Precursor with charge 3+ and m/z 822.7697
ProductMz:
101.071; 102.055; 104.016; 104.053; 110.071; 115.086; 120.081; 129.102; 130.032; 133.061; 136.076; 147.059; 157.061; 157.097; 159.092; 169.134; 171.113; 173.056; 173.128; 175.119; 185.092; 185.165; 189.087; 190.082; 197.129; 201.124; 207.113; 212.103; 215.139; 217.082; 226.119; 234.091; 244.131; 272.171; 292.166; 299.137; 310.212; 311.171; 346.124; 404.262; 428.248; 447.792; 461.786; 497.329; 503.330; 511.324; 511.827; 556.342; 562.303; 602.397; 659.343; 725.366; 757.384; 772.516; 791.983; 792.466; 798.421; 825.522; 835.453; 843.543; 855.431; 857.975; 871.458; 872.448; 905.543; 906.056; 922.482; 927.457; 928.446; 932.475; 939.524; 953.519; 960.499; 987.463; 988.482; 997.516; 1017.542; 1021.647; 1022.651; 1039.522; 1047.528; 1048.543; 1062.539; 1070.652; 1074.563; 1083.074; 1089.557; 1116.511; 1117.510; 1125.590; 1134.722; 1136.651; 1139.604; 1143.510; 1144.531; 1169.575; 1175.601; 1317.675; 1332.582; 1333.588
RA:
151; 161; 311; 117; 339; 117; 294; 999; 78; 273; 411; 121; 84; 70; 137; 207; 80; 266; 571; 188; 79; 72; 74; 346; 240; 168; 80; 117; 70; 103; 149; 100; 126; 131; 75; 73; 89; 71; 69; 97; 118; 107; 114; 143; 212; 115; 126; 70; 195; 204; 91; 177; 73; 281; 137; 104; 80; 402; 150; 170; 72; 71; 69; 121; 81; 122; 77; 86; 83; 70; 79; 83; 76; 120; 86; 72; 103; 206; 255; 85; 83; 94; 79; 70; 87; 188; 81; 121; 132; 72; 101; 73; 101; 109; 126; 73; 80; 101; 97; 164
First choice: DKALKLGVPVISEEDFYKMIGN (0.99)
Chemical formula: C112H180N26O34S
Precursor error: -0.1 ppm
Matched intensity: 35%
Backbone bonds with an ion: 14 of 21
Protein: DNA ligase (ligA, B2UL69)
Protein positions: 773-794
Organism: Akkermansia muciniphila
Residues the ladder does not order: D1-K2, A3-L4, L6-V8, S12-E13, K18-I20
Ion assignments:
| m/z | ion |
|---|---|
| 102.06 | E immonium |
| 104.05 | M immonium |
| 120.08 | F immonium |
| 133.06 | y(1) |
| 136.08 | Y immonium |
| 173.06 | y(2)-17 |
| 190.08 | y(2) |
| 226.12 | b(2)-18 |
| 244.13 | b(2) |
| 310.21 | internal-PVI |
| 346.12 | internal-SEE |
| 404.26 | b(8)-18(2+) |
| 428.25 | b(4) |
| 461.79 | b(9)(2+) |
| 511.32 | b(10)(2+) |
| 511.83 | b(10)(2+) iso1 |
| 556.34 | b(5) |
| 562.30 | y(5) |
| 725.37 | y(6) |
| 825.52 | b(8) |
| 871.46 | b(16)(2+) |
| 872.45 | y(7) |
| 905.54 | b(9)-17 |
| 987.46 | y(8) |
| 1021.65 | b(10) |
| 1022.65 | b(10) iso1 |
| 1116.51 | y(9) |
| 1117.51 | y(9) iso1 |
| 1134.72 | b(11) |
| 1332.58 | y(11) |

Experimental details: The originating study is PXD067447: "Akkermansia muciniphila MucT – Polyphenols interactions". Origin (species): Akkermansia muciniphila ATCC BAA-835. Recorded for this sample: strain: MucT (ATCC BAA-835); material: cells; medium: basal medium; treatment: vehicle control; time: 21 h. The protease here was trypsin. Measured on Orbitrap Exploris 480 (HCD).